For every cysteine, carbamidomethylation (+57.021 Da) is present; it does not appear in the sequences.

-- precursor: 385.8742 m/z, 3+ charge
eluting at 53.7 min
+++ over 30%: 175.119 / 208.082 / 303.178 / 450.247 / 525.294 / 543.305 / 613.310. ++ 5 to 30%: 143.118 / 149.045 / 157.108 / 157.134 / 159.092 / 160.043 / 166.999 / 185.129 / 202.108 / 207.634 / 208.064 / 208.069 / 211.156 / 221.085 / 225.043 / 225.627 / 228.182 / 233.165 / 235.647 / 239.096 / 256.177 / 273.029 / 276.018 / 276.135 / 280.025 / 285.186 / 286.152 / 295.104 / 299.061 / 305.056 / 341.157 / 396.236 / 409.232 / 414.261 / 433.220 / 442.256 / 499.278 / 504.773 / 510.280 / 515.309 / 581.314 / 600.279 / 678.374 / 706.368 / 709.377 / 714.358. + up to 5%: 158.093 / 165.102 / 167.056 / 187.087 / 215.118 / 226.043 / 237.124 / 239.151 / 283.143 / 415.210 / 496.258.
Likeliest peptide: RVWTYFQR, 99%
Mods: none
Molecular formula: C55H78N16O12
Monoisotopic mass: 1154.5985 Da
Precursor mass error: +2.0 ppm
Share of listed intensity explained: 53%
Backbone bonds with an ion: 6 of 7
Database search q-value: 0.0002
Protein match: Autotaxin (Enpp2, Q9R1E6)
Residues: 710-717
Organism: Mus musculus
Precursor neutral mass: 1154.601 Da
Stretches of unproven order: R1-V2
What each peak is: {"y1-H2O": 157.108, "y1-NH3": 158.093, "imm. W": 159.092, "y1": 175.119, "y3++": 225.627, "a2": 228.182, "b2-NH3": 239.151, "b2": 256.177, "internal-FQ": 276.135, "y2-NH3": 286.152, "y2": 303.178, "a3": 414.261, "y3-NH3": 433.220, "b3": 442.256, "y3": 450.247, "a4": 515.309, "b4-H2O": 525.294, "b4": 543.305, "y4": 613.310, "a5": 678.374, "b5": 706.368, "y5": 714.358}
Probable second peptide in the scan: ALFLQATPHR, 3+, precursor 385.22. Ions: b2 185.129, y3 409.232, y4 510.280, y5 581.314, y6 709.377

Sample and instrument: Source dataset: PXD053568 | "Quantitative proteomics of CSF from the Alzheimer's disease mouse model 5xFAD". The sample material stems from Mus musculus. The sample: material: cerebrospinal fluid. Cleaved with trypsin. Fragmentation by HCD; spectra measured on Q Exactive HF.